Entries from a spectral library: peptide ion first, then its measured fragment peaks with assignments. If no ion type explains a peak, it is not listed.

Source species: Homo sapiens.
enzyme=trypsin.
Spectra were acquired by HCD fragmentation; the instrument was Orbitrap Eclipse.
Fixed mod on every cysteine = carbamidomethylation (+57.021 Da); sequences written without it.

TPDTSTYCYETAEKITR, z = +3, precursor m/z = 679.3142
133.042|261 (immonium C(cam))
136.075|697 (immonium Y)
171.112|361 (a2)
175.118|124 (y1)
199.107|229 (b2)
213.086|394 (internal PD)
276.166|184 (y2)
314.134|339 (b3)
389.250|252 (y3)
409.740|296 (y7++)
415.179|133 (b4)
484.202|126 (b5-H2O)
517.345|315 (y4)
555.792|118 (y9++)
635.807|313 (y10++)
645.631|797 (y16+++)
646.392|293 (y5)
673.308|165 (prec-H2O+++)
717.428|369 (y6)
767.862|359 (y12++)
811.381|486 (y13++)
818.472|999 (y7)
861.903|539 (y14++)
910.402|159 (y15-H2O++)
919.415|667 (y15++)
926.353|166 (b8)
947.513|702 (y8)
967.939|177 (y16++)
1110.578|583 (y9)
1270.607|429 (y10)
1433.671|143 (y11)
Probability: 99%

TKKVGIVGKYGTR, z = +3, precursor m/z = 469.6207
175.119|315 (y1)
230.150|151 (b2)
333.188|195 (y3)
341.188|147 (y6++)
475.774|279 (y9++)
496.252|651 (y4)
525.308|246 (y10++)
589.356|999 (y11++)
681.367|675 (y6)
780.433|348 (y7)
950.541|231 (y9)
Probability: 99%